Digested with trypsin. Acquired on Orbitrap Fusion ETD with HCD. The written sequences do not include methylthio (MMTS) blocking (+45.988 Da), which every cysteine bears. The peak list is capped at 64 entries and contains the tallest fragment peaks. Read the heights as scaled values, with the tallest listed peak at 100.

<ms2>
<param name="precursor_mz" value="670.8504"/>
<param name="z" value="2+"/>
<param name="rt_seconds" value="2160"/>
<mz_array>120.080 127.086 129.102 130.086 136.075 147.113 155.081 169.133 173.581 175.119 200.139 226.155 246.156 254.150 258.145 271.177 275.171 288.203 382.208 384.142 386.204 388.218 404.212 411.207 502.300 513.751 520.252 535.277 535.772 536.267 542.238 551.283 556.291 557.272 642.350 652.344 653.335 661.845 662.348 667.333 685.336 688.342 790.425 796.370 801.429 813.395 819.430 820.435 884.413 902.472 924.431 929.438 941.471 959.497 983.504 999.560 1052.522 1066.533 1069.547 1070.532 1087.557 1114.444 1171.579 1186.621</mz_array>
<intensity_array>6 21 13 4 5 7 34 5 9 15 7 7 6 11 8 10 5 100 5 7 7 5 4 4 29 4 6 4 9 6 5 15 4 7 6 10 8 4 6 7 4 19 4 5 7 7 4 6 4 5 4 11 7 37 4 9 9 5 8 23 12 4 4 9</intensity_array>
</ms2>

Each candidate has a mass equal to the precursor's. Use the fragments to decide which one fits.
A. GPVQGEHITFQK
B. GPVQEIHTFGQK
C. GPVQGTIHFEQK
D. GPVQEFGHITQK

Candidate C. Per candidate, the matched b and y ions number 11 for A, 10 for B, 16 for C and 10 for D.

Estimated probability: 99%
Peak identities:
y8 959.50
b2 155.08
y9-NH3 1070.53
a2 127.09
y5 688.34
y4 551.28
y1-H2O 129.10
y9 1087.56
b3 254.15
y9-NH3++ 535.77
y10 1186.62
y2-NH3 258.15
y9-H2O 1069.55
a3 226.16
y6 801.43
y3-H2O 386.20
y1 147.11
y11++ 642.35
imm. F 120.08
precursor-NH3++ 662.35
y2 275.17
y7 902.47
b4 382.21
int. HFEQ 542.24
b10 1066.53
precursor-H2O++ 661.85
b8 790.43
y9-H2O++ 535.28
y3 404.21
y1-NH3 130.09